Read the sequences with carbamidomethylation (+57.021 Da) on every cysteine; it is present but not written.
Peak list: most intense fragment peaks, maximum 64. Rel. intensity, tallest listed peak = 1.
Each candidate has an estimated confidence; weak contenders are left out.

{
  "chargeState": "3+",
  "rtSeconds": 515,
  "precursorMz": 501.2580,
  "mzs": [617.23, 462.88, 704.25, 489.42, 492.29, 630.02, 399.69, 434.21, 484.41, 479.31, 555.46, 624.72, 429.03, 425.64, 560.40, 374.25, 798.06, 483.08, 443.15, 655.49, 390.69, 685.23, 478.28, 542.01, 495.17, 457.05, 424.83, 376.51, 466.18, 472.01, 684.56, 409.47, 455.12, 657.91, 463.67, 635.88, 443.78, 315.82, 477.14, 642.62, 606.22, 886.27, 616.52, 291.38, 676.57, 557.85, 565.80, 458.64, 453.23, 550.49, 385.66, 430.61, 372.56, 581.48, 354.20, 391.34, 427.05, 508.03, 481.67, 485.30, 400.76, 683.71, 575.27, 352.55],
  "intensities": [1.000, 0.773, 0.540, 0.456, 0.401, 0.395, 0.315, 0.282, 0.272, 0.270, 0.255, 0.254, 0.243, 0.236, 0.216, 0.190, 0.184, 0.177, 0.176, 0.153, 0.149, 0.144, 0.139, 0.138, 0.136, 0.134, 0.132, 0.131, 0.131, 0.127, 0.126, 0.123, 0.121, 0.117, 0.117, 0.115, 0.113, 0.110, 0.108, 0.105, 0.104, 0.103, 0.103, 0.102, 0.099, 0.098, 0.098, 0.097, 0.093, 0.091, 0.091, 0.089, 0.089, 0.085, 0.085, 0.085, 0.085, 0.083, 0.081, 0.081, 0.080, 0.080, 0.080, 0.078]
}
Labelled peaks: 352.55 y7++ | 374.25 y3+ | 399.69 b7++ | 409.47 y8++ | 462.88 y13+++ or b9-H2O++ | 472.01 b9++ | 560.40 y5+ | 565.80 y11++ | 617.23 y6+ | 630.02 y12++ | 685.23 b6+ | 704.25 y7+
Likeliest peptide: DKKPSELSGGEAQR [very high]
Elemental formula: C61H104N20O24; Intensity explained: 35%; Source protein: ABC-type quaternary amine transporter (C8U37_1356, A0A2T5I7J2); Species: Trichococcus patagoniensis; Measured neutral mass: 1500.752 Da; Order not fixed by the main ion series: D1-K2, P4-E6, G10-E11, A12-R14

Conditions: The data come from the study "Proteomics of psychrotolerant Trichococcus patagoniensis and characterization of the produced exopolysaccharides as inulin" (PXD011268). The sample under study is from Trichococcus patagoniensis. Recorded for this sample: strain: DSM 18806T; material: cells; treatment: growth at 0 °C; extract: French press lysate, in-gel tryptic digest; fraction: gel slice c. Proteolysis: trypsin. Instrument: LTQ Orbitrap, CID. The fragment scans are low resolution (about ±0.5 m/z).